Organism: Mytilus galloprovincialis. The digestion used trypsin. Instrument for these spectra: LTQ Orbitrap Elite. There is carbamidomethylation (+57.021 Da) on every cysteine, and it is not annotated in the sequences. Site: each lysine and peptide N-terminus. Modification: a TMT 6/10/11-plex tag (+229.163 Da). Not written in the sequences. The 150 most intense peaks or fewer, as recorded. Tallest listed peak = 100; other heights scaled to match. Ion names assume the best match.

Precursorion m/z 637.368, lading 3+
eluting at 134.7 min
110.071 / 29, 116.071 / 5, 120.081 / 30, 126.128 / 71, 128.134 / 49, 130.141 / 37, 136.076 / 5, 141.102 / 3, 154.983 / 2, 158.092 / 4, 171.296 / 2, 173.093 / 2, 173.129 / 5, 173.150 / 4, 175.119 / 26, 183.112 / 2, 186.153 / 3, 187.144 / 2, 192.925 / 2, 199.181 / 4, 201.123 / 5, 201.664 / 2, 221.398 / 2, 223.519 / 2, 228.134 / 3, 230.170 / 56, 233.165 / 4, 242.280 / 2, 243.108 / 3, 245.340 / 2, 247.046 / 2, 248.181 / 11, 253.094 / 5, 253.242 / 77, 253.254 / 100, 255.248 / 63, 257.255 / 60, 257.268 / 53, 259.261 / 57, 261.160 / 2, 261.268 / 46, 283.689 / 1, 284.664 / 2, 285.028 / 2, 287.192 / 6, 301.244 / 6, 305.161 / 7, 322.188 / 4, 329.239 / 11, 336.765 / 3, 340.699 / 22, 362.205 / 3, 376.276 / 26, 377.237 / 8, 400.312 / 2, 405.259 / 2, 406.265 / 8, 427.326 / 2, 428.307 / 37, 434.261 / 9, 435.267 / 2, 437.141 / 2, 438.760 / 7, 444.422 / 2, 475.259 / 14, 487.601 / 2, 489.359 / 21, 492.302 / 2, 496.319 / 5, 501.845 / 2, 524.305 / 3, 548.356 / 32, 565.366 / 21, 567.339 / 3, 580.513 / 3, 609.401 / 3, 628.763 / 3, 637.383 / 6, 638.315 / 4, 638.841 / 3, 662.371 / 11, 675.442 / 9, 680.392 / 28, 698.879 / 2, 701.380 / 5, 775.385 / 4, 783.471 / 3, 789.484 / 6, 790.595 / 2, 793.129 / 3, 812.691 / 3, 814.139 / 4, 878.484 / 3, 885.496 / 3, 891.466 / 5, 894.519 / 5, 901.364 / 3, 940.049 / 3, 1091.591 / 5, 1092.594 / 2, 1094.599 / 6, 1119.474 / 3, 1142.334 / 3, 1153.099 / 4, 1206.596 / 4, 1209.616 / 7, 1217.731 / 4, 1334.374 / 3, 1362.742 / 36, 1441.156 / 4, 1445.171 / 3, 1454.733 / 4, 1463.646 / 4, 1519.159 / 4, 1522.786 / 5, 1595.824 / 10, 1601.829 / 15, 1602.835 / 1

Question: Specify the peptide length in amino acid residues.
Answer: Length: 12 residues.

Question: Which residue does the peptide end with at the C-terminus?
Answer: R, that is, arginine.

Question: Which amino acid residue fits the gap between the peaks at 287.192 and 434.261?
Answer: Gap of 147.069 observed, consistent with residue mass 147.068 for phenylalanine (F).

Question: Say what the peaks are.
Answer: 126.13 -> tag reporter; 230.17 -> cleaved tag; 128.13 -> tag reporter; 130.14 -> tag reporter; 1362.74 -> b8; 548.36 -> y4; 120.08 -> F immonium; 175.12 -> y1; 662.37 -> b4; 434.26 -> b2; 406.27 -> a2; 305.16 -> y2-NH3; 287.19 -> b1; 891.47 -> y7; 158.09 -> y1-NH3; 322.19 -> y2; 567.34 -> b6 2+; 435.27 -> b2 iso1

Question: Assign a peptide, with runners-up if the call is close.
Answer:
* GFLDKNNDLLFR, 0.98
Probably mixed in: VVHDLTVQNWLK [z=3] - 376.28 -> y1; 428.31 -> b2; 489.36 -> y2; 565.37 -> b3; 675.44 -> y3; 680.39 -> b4; 789.48 -> y4; 894.52 -> b6